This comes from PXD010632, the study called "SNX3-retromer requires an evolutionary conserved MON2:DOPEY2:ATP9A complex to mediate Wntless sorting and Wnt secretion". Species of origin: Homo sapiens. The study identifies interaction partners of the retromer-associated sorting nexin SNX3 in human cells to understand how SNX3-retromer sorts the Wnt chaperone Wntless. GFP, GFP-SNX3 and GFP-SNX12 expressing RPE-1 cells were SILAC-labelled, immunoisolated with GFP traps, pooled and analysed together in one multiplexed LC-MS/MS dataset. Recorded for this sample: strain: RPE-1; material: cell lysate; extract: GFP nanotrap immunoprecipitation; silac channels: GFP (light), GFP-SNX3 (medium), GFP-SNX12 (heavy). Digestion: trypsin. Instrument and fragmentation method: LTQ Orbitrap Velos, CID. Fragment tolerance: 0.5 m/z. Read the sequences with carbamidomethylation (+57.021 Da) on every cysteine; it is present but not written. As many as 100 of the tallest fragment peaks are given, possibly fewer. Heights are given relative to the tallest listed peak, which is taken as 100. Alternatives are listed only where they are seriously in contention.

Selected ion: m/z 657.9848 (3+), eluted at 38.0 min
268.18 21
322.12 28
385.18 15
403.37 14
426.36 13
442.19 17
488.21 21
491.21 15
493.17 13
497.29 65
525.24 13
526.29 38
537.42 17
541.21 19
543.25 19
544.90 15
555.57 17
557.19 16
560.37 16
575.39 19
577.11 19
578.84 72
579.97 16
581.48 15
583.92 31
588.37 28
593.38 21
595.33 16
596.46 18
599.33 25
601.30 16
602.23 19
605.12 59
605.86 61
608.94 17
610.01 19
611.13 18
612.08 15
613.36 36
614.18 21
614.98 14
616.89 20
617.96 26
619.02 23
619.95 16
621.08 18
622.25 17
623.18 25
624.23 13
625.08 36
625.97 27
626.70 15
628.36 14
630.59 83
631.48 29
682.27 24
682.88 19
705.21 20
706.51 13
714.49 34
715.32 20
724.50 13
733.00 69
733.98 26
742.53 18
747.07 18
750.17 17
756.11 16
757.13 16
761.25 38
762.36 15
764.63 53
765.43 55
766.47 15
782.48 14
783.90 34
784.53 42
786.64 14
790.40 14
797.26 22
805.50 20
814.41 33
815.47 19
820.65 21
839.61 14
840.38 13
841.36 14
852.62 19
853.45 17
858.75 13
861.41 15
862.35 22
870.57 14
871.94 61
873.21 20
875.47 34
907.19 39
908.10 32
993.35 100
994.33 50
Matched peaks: {"268.18": "y2", "526.29": "y4", "588.37": "y9²⁺", "682.27": "b7", "714.49": "y11²⁺", "764.63": "y12²⁺", "797.26": "b8", "805.50": "y6", "814.41": "y13²⁺", "871.94": "y14²⁺", "907.19": "y15²⁺"}
Candidates:
- GTADVTHDLQEM[+15.9949]K[+4.0251]EESR[+6.0201] - secure, 99%
Formula: C72[13C]6H124[2H]4N24O33S | Calculated mass: 1970.9249 Da | Error: +3.9 ppm | Share of listed intensity explained: 15% | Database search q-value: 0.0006 | Protein's organism: Homo sapiens | Order not fixed by the main ion series: G1-T2, L9-E11, M12-K13, S16-R17